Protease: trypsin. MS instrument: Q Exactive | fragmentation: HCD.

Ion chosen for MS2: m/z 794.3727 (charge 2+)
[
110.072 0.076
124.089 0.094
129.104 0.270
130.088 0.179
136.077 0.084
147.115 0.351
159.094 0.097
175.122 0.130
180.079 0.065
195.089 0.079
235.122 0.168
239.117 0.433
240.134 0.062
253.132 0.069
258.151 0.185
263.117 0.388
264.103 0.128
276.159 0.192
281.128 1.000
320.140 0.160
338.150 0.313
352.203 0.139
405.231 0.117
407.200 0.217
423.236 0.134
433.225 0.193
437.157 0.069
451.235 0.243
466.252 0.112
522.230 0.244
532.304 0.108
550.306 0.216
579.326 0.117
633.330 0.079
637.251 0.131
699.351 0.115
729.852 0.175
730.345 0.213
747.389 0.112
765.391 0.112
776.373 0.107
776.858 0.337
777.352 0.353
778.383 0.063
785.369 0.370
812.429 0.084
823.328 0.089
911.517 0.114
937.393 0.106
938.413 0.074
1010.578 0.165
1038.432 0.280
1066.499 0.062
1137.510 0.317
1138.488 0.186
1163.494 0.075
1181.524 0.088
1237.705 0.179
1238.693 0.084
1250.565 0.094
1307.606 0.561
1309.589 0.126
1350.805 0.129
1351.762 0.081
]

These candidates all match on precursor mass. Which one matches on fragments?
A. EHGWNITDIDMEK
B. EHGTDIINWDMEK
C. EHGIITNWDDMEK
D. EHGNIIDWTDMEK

C, i.e. EHGIITNWDDMEK.

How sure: 0.99
Fragment assignments: 110.072 = Imm-H, 129.104 = y1-H2O, 130.088 = y1-NH3, 147.115 = y1, 159.094 = Imm-W, 239.117 = a2, 258.151 = y2-H2O, 276.159 = y2, 407.200 = y3, 522.230 = y4, 532.304 = b5-H2O, 550.306 = b5, 633.330 = b6-H2O, 637.251 = y5, 729.852 = y12^2+, 747.389 = b7-H2O, 765.391 = b7, 785.369 = prec-H2O^2+, 823.328 = y6, 937.393 = y7, 1038.432 = y8, 1066.499 = b9, 1163.494 = b10-H2O, 1181.524 = b10